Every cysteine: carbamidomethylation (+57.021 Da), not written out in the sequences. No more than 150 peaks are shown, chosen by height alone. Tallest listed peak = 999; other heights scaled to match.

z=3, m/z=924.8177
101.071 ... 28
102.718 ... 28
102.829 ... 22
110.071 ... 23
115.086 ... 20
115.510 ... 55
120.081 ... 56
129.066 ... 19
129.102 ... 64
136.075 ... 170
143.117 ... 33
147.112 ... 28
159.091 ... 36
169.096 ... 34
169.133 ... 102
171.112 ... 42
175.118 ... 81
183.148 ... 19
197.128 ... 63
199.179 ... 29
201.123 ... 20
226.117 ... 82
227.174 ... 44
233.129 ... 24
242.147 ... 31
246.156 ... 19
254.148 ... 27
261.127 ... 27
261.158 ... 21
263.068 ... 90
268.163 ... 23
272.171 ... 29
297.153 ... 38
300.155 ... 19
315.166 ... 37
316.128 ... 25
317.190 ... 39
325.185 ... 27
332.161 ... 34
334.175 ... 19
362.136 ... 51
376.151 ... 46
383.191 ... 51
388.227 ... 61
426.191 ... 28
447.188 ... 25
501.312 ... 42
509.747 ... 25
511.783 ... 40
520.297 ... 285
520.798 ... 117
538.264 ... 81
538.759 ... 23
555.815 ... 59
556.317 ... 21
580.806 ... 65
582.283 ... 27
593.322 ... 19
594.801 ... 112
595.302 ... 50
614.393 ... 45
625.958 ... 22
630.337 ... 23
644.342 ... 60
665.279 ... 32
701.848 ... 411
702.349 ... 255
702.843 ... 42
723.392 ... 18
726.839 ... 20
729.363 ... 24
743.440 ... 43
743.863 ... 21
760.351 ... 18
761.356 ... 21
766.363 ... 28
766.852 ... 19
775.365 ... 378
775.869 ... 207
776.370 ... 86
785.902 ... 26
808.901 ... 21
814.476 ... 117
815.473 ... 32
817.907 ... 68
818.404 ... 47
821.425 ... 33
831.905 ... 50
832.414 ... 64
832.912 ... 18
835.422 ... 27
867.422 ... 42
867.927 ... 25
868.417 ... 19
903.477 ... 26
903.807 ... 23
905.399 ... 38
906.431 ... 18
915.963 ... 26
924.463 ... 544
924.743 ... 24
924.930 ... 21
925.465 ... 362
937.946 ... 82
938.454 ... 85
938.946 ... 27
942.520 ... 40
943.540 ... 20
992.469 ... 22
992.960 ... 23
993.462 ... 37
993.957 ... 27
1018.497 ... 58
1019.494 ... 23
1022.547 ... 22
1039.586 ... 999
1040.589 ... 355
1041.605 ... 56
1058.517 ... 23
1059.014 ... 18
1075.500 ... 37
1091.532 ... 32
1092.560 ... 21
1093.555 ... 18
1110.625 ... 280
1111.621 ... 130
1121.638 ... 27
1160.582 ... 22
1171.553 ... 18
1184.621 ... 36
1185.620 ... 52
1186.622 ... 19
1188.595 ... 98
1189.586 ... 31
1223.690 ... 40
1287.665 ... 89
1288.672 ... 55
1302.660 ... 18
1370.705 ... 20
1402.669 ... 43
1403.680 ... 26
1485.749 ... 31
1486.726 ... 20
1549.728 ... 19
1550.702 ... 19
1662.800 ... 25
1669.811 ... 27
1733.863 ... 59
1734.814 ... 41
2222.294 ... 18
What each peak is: y1 = 175.118, y2 = 246.156, y3 = 317.190, y4 = 388.227, y5 = 501.312, y6 = 614.393, y7 = 743.440, y8 = 814.476, y9 = 942.520, y10 = 1039.586, y10^2 = 520.297, y11 = 1110.625, y11^2 = 555.815, y12 = 1223.690, y14 = 1485.749, y22^2 = 1160.582, b2 = 197.128, b3 = 254.148, b4 = 325.185, b6 = 582.283, b9 = 905.399, b10 = 1018.497, b10^2 = 509.747, b11 = 1075.500, b11^2 = 538.264, b12 = 1188.595, b12^2 = 594.801, b13 = 1287.665, b13^2 = 644.342, b14 = 1402.669, b14^2 = 701.848, b15 = 1549.728, b15^2 = 775.365, b16 = 1662.800, b16^2 = 831.905, b17 = 1733.863, b17^2 = 867.422, b18^2 = 915.963, y10-17 = 1022.547, y10-17^2 = 511.783, b12-17 = 1171.553, b15-18^2 = 766.363, b15-17^2 = 766.852, a2 = 169.133, parent-64^3 = 903.477, int GA = 129.066, int LG-28 = 143.117, int AP = 169.096, int LG = 171.112, int LL-28 = 199.179, int PQ = 226.117, int LL = 227.174, int M[+15.9949]I-28 = 233.129, int M[+15.9949]I = 261.127, int DM[+15.9949] = 263.068, int APQ = 297.153, int ELG = 300.155, int M[+15.9949]IA = 332.161, int VDM[+15.9949] = 362.136, int DM[+15.9949]I = 376.151, int DM[+15.9949]IA = 447.188, Imm-Q = 101.071, Imm-H = 110.071, y10^2 M+1 = 520.798, y11^2 M+1 = 556.317, b12^2 M+1 = 595.302, b14^2 M+1 = 702.349, b15^2 M+1 = 775.869, b15^2 M+2 = 776.370, y8 M+1 = 815.473, b16^2 M+1 = 832.414, b16^2 M+2 = 832.912, b17^2 M+1 = 867.927, parent-64^3 M+1 = 903.807, b10 M+1 = 1019.494, y10 M+1 = 1040.589, y11 M+1 = 1111.621, b13 M+1 = 1288.672, b14 M+1 = 1403.680
Peptide candidates:
1. PVGAQEGHELGLVDM[+15.9949]IAPQAELLAAAR, secure, 99%
PTMs: oxidation on M15
Precursor mass error: +1.3 ppm
Intensity explained: 67%
Residues the ladder does not order: P1-V2, G7-E9

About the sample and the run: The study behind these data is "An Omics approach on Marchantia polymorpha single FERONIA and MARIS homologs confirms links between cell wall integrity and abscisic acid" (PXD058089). The biological source of the sample is Marchantia polymorpha. The sample: run type: fraction series; material: thallus with rhizoids; pooled conditions: Tak-1, Tak-2, Mpfer-1, Mpmri-1; extract: strong cation exchange fractionation; fraction: SCX fraction 8. The protease used was trypsin. Which instrument and fragmentation? Q Exactive Plus and HCD.